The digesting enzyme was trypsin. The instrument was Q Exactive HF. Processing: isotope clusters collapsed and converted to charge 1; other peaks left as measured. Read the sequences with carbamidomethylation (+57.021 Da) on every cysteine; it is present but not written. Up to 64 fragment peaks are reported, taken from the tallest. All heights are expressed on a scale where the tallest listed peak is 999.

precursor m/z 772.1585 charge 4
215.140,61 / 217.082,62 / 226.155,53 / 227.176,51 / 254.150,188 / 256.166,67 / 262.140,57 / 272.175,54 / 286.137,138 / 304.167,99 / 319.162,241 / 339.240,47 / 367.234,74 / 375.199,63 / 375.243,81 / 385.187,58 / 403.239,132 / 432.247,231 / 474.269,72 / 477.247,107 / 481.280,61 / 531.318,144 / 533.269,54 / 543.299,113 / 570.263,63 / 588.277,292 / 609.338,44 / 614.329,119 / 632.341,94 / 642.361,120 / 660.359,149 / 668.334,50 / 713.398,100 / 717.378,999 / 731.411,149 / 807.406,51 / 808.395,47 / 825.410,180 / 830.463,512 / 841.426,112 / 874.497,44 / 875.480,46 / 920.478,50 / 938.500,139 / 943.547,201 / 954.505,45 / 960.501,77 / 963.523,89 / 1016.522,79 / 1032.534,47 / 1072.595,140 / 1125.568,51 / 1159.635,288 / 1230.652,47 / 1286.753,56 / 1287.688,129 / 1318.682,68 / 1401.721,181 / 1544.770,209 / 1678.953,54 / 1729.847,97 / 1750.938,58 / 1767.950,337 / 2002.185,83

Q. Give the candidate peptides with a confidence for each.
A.
* VVGFVASAPGFTGQPGVINGASELLGEVLGDK, 99%

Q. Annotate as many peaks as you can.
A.
m/z 262.140: y2
m/z 319.162: y3
m/z 432.247: y4
m/z 531.318: y5
m/z 717.378: y7
m/z 830.463: y8
m/z 943.547: y9
m/z 1072.595: y10
m/z 1159.635: y11
m/z 1230.652: y12
m/z 1287.688: y13
m/z 1401.721: y14
m/z 1767.950: y18
m/z 256.166: b3
m/z 403.239: b4
m/z 731.411: b8
m/z 1318.682: b14
m/z 1750.938: y18-NH3
m/z 875.480: y18-H2O^2
m/z 642.361: b7-H2O
m/z 713.398: b8-H2O
m/z 375.243: a4
m/z 217.082: int(SE)
m/z 227.176: int(LL)
m/z 254.150: int(PGV)
m/z 304.167: int(VGF)
m/z 367.234: int(PGVI)
m/z 481.280: int(PGVIN)
m/z 588.277: int(PGFTGQ)

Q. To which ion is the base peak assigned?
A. What appears at m/z 717.378 is y7, namely the last 7 residues (GEVLGDK), charge 1+.

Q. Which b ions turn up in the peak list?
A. b3, b4, b8 and b14.

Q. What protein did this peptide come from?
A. Endoribonuclease L-PSP (SRIMR7_17825, A0ABY3Z2E4), residues 94 to 125.

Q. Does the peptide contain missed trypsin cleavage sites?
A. Zero.